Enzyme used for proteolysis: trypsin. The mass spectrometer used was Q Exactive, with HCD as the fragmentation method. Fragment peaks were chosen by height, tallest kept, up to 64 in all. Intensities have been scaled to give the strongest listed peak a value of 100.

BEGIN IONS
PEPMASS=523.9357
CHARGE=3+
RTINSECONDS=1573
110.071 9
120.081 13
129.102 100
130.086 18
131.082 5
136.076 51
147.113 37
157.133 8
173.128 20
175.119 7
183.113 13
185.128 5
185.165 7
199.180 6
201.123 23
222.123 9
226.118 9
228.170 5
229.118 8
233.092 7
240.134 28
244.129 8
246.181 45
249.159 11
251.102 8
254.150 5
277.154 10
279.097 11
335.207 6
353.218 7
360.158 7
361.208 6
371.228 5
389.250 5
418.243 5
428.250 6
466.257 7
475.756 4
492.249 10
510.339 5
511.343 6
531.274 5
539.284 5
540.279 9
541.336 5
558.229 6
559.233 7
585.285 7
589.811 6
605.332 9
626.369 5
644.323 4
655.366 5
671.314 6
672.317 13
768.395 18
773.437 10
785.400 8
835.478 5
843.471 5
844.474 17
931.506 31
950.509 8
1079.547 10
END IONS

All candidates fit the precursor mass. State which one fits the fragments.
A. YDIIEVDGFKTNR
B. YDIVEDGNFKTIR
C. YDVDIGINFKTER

The peptide is YDIVEDGNFKTIR (B).

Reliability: 0.99
Annotation: immonium Y 136.076, immonium F 120.081, b2 279.097, y9 1079.547, y9++ 540.279, a2 251.102, precursor++ 785.400, y8 950.509, y1 175.119, y10++ 589.811, y7 835.478, y7++ 418.243, y3 389.250, y9-H2O++ 531.274, y8++ 475.756